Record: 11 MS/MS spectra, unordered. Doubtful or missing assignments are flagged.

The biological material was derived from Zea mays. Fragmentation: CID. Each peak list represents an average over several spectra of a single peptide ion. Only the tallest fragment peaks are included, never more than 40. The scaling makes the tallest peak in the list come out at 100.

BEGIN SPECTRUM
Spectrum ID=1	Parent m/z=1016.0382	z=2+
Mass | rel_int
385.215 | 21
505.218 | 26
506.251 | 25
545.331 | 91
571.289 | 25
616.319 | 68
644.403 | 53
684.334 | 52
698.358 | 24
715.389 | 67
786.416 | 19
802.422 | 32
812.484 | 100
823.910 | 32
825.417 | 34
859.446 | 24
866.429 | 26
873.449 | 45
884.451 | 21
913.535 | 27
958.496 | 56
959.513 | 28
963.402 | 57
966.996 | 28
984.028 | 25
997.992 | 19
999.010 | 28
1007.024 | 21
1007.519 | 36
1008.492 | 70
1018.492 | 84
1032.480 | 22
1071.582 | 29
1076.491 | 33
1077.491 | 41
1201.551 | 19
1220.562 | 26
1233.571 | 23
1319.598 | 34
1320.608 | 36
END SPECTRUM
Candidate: VWVGQNSLM[Oxidation]STPAVSAVIR, good, 90%
Formula: C89H147N25O27S | Bonds covered: 8 of 18 | Residues the ladder does not order: V1-W2, G4-N6, S7-L8, M9-S10, P12-A13, S15-R19
Marked peaks:
m/z 545.33: y5
m/z 644.40: y6 +V
m/z 812.48: y8 +PA
m/z 913.54: y9 +T
m/z 823.91: y16++
m/z 873.45: y17++ +V
m/z 385.22: b3 +VWV
m/z 684.33: b6 +GQN
m/z 884.45: b8 +SL
m/z 786.42: y15-H2O++
m/z 866.43: b8-H2O
m/z 1201.55: b11-H2O
m/z 984.03: parent-CH4SO++
m/z 1007.02: parent-H2O++
m/z 1007.52: parent-NH3++

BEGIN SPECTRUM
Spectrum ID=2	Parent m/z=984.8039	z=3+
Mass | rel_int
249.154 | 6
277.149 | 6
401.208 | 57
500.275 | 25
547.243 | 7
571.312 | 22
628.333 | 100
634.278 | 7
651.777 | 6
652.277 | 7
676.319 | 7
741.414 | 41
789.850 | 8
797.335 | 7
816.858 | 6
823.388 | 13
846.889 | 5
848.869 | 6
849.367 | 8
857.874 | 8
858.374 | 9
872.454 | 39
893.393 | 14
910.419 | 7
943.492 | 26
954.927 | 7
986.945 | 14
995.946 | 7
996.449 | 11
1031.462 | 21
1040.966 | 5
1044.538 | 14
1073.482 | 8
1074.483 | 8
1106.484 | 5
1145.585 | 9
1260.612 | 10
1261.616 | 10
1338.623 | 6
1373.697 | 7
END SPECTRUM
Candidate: YIPSNTFSYYDQ[Deamidated]VLDTTAMLGAVPER, firm, 98%
Formula: C133H198N30O44S | Bonds covered: 16 of 25 | Residues the ladder does not order: Y1-I2, P3-T6, Y10-V13, P24-R26
Marked peaks:
m/z 401.21: y3 +PER
m/z 500.28: y4 +V
m/z 571.31: y5 +A
m/z 628.33: y6 +G
m/z 741.41: y7 +L
m/z 872.45: y8 +M
m/z 943.49: y9 +A
m/z 1044.54: y10 +T
m/z 1145.59: y11 +T
m/z 1260.61: y12 +D
m/z 1373.70: y13 +L
m/z 1338.62: y24++
m/z 277.15: b2 +YI
m/z 676.32: b6
m/z 823.39: b7 +F
m/z 910.42: b8 +S
m/z 1073.48: b9 +Y
m/z 893.39: b8-NH3
m/z 249.15: a2
m/z 547.24: internal-PSNTF
m/z 634.28: internal-PSNTFS
m/z 1074.48: b9 M+1
m/z 1261.62: y12 M+1

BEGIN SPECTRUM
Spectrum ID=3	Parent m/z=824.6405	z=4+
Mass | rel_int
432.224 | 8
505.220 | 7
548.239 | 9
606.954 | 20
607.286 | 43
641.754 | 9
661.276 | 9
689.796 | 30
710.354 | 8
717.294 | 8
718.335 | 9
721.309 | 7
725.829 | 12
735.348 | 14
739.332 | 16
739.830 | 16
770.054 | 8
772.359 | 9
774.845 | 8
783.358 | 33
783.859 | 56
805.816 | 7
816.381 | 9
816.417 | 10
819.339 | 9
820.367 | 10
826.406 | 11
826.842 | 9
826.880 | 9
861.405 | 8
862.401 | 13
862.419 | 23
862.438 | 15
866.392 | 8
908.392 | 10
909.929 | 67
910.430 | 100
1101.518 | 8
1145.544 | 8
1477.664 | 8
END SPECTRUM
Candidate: VGHDVDHFTSPEGVPGVPETNFN[Deamidated]NRPNSFK, fair, 70% / VGHDVDHFTSPEGVPGVPETN[Deamidated]FNNRPNSFK, speculative, 15%
Marked peaks (top candidate):
m/z 862.44: y7
m/z 783.36: y13++
m/z 861.41: y15++ +GV
m/z 909.93: y16++ +P
m/z 606.95: y16+++
m/z 548.24: b10++
m/z 661.28: b12++ +PE
m/z 689.80: b13++ +G
m/z 1477.66: b14 +V
m/z 739.33: b14++
m/z 816.38: b16++ +PG
m/z 725.83: y12-H2O++
m/z 774.85: y13-NH3++
m/z 820.37: parent-NH3++++
m/z 739.83: b14++ M+1
m/z 783.86: y13++ M+1
m/z 910.43: y16++ M+1

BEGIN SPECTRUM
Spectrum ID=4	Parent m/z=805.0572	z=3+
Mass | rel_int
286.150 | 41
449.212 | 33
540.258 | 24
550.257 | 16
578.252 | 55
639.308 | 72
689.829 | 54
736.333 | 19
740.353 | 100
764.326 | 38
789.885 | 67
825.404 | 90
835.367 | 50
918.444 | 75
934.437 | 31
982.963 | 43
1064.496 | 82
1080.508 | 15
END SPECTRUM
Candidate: VWYEWAVTTPTPSPIHNSN[Deamidated]GR, fair, 75% / VWYEWAVTTPTPSPIHN[Deamidated]SNGR, speculative, 15%
Marked peaks (top candidate):
m/z 540.26: y10++
m/z 639.31: y12++ +PT
m/z 689.83: y13++ +T
m/z 740.35: y14++ +T
m/z 789.89: y15++ +V
m/z 825.40: y16++ +A
m/z 918.44: y17++ +W
m/z 982.96: y18++ +E
m/z 1064.50: y19++ +Y
m/z 286.15: b2 +VW
m/z 449.21: b3 +Y
m/z 578.25: b4 +E
m/z 764.33: b5 +W
m/z 835.37: b6 +A
m/z 934.44: b7 +V
m/z 550.26: a4
m/z 736.33: a5

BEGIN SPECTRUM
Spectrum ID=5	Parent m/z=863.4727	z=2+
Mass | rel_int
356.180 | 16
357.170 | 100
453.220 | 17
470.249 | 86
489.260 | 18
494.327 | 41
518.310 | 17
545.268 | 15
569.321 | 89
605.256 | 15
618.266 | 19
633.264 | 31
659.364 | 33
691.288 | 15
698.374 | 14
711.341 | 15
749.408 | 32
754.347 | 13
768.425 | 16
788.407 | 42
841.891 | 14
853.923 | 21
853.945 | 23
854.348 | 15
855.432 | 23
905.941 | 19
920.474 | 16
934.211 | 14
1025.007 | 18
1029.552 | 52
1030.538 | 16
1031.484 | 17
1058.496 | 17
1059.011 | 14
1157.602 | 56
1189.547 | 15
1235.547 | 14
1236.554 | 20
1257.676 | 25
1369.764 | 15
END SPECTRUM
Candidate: VEQIVQQLEAVN[Deamidated]QVK, fair, 65% / VEQIVQQLEAVNQ[Deamidated]VK, speculative, 35%
Marked peaks (top candidate):
m/z 489.26: y4
m/z 659.36: y6 +AV
m/z 788.41: y7 +E
m/z 1029.55: y9 +QL
m/z 1157.60: y10 +Q
m/z 1369.76: y12 +IV
m/z 749.41: y13++ +Q
m/z 357.17: b3 +VEQ
m/z 470.25: b4 +I
m/z 569.32: b5 +V

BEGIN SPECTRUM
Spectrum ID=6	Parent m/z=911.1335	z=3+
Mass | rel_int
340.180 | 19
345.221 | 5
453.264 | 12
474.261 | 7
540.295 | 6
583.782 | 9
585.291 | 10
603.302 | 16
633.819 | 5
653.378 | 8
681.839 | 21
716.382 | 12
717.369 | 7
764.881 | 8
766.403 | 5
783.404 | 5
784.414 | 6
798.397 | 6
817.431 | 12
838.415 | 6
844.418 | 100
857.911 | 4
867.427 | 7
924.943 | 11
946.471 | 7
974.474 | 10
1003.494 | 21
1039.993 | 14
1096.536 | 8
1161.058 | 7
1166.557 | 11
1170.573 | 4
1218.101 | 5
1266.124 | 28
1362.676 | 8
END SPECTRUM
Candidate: TVPLEIMVDGDKAPVYGETLEELGR, firm, 99%
Formula: C120H195N29O41S | Bonds covered: 16 of 24 | Residues the ladder does not order: T1-V2, P3-L4, G10-A13, P14-V15, L23-R25
Marked peaks:
m/z 345.22: y3 +LGR
m/z 474.26: y4 +E
m/z 603.30: y5 +E
m/z 716.38: y6 +L
m/z 817.43: y7 +T
m/z 946.47: y8 +E
m/z 1003.49: y9 +G
m/z 1166.56: y10 +Y
m/z 583.78: y10++
m/z 1362.68: y12 +PV
m/z 681.84: y12++
m/z 867.43: y16++
m/z 924.94: y17++ +D
m/z 974.47: y18++ +V
m/z 1039.99: y19++ +M
m/z 1096.54: y20++ +I
m/z 1161.06: y21++ +E
m/z 1266.12: y23++ +PL
m/z 844.42: y23+++
m/z 540.30: b5
m/z 653.38: b6 +I
m/z 784.41: b7 +M
m/z 783.40: b15++
m/z 585.29: y5-H2O
m/z 766.40: b7-H2O
m/z 340.18: internal-PLE
m/z 453.26: internal-PLEI

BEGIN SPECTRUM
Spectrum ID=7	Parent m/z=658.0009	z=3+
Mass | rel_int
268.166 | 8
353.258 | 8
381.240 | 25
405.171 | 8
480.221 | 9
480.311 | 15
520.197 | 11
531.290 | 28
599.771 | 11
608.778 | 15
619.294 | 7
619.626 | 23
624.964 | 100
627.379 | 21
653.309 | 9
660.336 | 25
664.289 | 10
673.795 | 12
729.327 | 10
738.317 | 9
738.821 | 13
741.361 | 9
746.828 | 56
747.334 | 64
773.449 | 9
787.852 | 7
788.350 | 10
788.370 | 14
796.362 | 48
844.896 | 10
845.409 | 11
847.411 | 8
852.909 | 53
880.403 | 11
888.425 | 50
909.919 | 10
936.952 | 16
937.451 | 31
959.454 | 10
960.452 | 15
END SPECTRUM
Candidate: VPAIVFEQENGQEGGNKR, firm, 99%
Formula: C84H134N26O29 | Bonds covered: 11 of 17 | Residues the ladder does not order: Q8-E9, G11-Q12, G14-R18
Marked peaks:
m/z 531.29: y5
m/z 660.34: y6 +E
m/z 845.41: y8 +GQ
m/z 959.45: y9 +N
m/z 480.22: y9++
m/z 608.78: y11++ +QE
m/z 746.83: y13++ +FE
m/z 796.36: y14++ +V
m/z 852.91: y15++ +I
m/z 888.43: y16++ +A
m/z 936.95: y17++ +P
m/z 624.96: y17+++
m/z 268.17: b3 +VPA
m/z 381.24: b4 +I
m/z 480.31: b5 +V
m/z 627.38: b6 +F
m/z 599.77: y11-H2O++
m/z 664.29: y12-H2O++
m/z 738.32: y13-NH3++
m/z 787.85: y14-NH3++
m/z 405.17: internal-FEQ
m/z 738.82: y13-NH3++ M+1
m/z 747.33: y13++ M+1
m/z 788.35: y14-NH3++ M+1
m/z 937.45: y17++ M+1

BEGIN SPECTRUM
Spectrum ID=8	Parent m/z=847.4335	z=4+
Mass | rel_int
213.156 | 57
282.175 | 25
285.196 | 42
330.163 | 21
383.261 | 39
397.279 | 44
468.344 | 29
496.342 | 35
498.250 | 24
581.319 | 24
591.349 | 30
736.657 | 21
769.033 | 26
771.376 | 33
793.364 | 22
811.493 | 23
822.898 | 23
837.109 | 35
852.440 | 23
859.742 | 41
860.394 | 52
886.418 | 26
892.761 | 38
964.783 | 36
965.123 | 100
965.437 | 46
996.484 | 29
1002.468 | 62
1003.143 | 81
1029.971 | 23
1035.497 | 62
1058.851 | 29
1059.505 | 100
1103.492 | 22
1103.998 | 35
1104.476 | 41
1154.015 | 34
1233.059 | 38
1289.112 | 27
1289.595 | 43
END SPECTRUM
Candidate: VLAVLSEVLSAVFC[Carbamidomethyl]EVMNGKPEYTDHLTHK, tentative, 60%
Marked peaks:
m/z 1029.97: y17++
m/z 1103.49: y18++ +F
m/z 769.03: y19+++ +V
m/z 1058.85: y28+++
m/z 213.16: b2 +VL
m/z 383.26: b4 +AV
m/z 496.34: b5 +L
m/z 811.49: b8 +SEV
m/z 996.48: y8-H2O
m/z 468.34: a5
m/z 1104.00: y18++ M+1

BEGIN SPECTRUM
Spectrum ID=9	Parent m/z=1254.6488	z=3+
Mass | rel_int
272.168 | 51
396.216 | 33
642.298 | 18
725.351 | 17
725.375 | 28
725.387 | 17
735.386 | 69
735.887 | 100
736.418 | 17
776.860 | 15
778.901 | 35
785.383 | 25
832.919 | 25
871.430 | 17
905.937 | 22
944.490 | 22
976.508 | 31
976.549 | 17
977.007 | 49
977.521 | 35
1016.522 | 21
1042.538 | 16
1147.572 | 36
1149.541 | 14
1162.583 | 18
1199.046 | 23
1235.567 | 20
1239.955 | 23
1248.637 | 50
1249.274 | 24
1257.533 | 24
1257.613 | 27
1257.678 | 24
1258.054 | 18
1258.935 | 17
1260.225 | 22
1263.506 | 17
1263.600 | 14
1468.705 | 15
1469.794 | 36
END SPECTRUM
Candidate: VTVQNLC[Carbamidomethyl]SHDVTLTLEPLANSPPLFAGTYTLHPR, tentative, 60%
Marked peaks:
m/z 272.17: y2 +PR
m/z 944.49: y8
m/z 1162.58: y10 +FA
m/z 735.39: y13++ +PPL
m/z 778.90: y14++ +S
m/z 871.43: y16++ +AN
m/z 976.51: y18++ +PL
m/z 905.94: b16++
m/z 1235.57: b11-H2O
m/z 725.35: b13-H2O++
m/z 1248.64: parent-H2O+++
m/z 396.22: internal-PLAN
m/z 735.89: y13++ M+1
m/z 977.01: y18++ M+1
m/z 977.52: y18++ M+2

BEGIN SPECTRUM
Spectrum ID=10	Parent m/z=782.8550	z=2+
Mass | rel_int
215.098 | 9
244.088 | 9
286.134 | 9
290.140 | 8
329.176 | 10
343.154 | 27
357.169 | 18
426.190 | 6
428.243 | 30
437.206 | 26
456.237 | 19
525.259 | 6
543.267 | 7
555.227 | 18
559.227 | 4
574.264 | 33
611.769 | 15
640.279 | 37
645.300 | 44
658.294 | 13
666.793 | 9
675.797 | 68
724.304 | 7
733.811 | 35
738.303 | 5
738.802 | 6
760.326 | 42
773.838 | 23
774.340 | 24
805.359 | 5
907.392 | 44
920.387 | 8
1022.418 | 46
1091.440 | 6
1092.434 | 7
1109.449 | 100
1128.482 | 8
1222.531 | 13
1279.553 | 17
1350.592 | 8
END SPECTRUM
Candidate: VDAGLSDFDAHFDR, firm, 99%
Formula: C68H97N19O24 | Bonds covered: 11 of 13 | Residues the ladder does not order: V1-D2, D13-R14
Marked peaks:
m/z 290.14: y2 +DR
m/z 437.21: y3 +F
m/z 574.26: y4 +H
m/z 645.30: y5 +A
m/z 760.33: y6 +D
m/z 907.39: y7 +F
m/z 1022.42: y8 +D
m/z 1109.45: y9 +S
m/z 555.23: y9++
m/z 1222.53: y10 +L
m/z 611.77: y10++
m/z 1279.55: y11 +G
m/z 640.28: y11++
m/z 1350.59: y12 +A
m/z 675.80: y12++
m/z 215.10: b2 +VD
m/z 286.13: b3 +A
m/z 343.15: b4 +G
m/z 456.24: b5 +L
m/z 543.27: b6 +S
m/z 658.29: b7 +D
m/z 805.36: b8 +F
m/z 920.39: b9 +D
m/z 1128.48: b11 +AH
m/z 1091.44: y9-H2O
m/z 666.79: y12-H2O++
m/z 724.30: y13-H2O++
m/z 525.26: b6-H2O
m/z 428.24: a5
m/z 773.84: parent-H2O++
m/z 244.09: internal-DAG
m/z 329.18: internal-AGLS
m/z 357.17: internal-DAGL
m/z 774.34: parent-H2O++ M+1
m/z 1092.43: y9-H2O M+1

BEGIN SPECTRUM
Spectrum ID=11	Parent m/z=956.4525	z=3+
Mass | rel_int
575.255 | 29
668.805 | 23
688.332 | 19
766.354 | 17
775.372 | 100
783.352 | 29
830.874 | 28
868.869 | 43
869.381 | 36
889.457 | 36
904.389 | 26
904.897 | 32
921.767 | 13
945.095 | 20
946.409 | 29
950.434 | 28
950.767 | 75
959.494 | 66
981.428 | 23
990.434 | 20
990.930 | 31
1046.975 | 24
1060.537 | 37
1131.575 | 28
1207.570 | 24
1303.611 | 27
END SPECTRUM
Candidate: TYVEEQKDTIENNGDATAISLTDDPK, good, 90%
Formula: C120H191N31O50 | Bonds covered: 10 of 25 | Residues the ladder does not order: T1-I10, G14-D15, T22-K26
Marked peaks:
m/z 575.26: y5
m/z 688.33: y6 +L
m/z 775.37: y7 +S
m/z 959.49: y9 +AI
m/z 1060.54: y10 +T
m/z 1131.58: y11 +A
m/z 1303.61: y13 +GD
m/z 766.35: y15++ +NN
m/z 830.87: y16++ +E
m/z 1207.57: b10
m/z 668.81: b11++ +E
m/z 868.87: b15++
m/z 904.39: b16++ +A
m/z 990.43: b18++ +TA
m/z 1046.98: b19++ +I
m/z 946.41: b17-NH3++
m/z 981.43: b18-H2O++
m/z 950.43: parent-H2O+++
m/z 950.77: parent-NH3+++
m/z 869.38: b15++ M+1
m/z 904.90: b16++ M+1
m/z 990.93: b18++ M+1